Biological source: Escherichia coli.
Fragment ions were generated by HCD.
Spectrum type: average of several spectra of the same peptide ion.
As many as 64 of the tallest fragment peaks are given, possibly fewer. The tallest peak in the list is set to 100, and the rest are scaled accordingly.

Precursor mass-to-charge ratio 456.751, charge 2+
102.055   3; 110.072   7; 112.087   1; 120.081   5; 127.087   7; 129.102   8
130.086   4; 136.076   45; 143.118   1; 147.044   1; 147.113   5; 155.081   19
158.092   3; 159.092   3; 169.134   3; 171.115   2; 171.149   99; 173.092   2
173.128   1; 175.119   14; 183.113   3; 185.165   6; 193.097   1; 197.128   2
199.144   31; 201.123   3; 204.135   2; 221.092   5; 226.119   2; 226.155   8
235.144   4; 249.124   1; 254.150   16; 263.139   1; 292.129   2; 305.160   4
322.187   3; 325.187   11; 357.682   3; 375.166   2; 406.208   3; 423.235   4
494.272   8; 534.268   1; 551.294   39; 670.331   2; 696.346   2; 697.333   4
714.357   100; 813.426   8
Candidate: VVYGATFR (confidence 99%)
Modifications: none
Elemental formula: C43H65N11O11
Matched intensity: 80%
Cleavages seen: 7 of 7
Annotated peaks:
y1: 175.119
y2: 322.187
y3: 423.235
y4: 494.272
y5: 551.294
y6: 714.357
y6^2: 357.682
y7: 813.426
b2: 199.144
y1-NH3: 158.092
y2-NH3: 305.160
y3-NH3: 406.208
y5-NH3: 534.268
y6-H2O: 696.346
y6-NH3: 697.333
a2: 171.149
int AT-H2O: 155.081
int AT: 173.092
int YG-CO: 193.097
int YG: 221.092
int VY-CO: 235.144
int TF: 249.124
int VY: 263.139
int YGA: 292.129
R-NH3 immonium: 112.087
F immonium: 120.081
Y immonium: 136.076